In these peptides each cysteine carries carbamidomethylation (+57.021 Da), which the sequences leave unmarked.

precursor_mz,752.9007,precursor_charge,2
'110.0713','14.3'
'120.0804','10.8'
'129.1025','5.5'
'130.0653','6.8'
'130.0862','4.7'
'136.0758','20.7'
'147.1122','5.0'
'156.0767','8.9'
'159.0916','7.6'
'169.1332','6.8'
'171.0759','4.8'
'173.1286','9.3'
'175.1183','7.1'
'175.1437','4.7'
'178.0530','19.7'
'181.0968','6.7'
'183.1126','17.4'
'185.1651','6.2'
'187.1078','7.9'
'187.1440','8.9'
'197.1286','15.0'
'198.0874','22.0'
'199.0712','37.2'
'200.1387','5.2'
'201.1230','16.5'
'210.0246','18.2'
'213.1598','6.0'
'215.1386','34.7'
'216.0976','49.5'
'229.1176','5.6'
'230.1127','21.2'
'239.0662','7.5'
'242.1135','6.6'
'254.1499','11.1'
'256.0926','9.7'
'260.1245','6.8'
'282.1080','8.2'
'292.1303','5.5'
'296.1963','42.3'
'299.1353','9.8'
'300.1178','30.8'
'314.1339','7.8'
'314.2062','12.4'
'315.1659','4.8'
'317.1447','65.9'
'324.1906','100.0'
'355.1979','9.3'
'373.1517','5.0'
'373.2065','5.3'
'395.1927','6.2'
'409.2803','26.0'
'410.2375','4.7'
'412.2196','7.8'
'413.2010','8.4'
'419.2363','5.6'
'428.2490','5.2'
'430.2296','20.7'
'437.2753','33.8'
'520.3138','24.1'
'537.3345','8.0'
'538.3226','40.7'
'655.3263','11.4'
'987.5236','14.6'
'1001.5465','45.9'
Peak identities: 147.1122 y1+, 1001.5465 y9+, 201.1230 b2+, 373.2065 b4+, 129.1025 y1-H2O+, 130.0862 y1-NH3+, 183.1126 b2-H2O+, 254.1499 b3-H2O+, 355.1979 b4-H2O+, 173.1286 a2+
Possible peptides:
  LSATMPTDVLEVTK (0.75)
Neutral mass: 1503.787 Da

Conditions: organism=Mus musculus. Sample details: strain: C57BL/6J; material: testis; time: 8 weeks of age; extract: calmodulin immunoprecipitation eluate. Protease used: trypsin. Mass spectrometer used: Q Exactive HF. These are deconvoluted peaks, so an ion of higher charge, the precursor included, can appear at its 1+ m/z.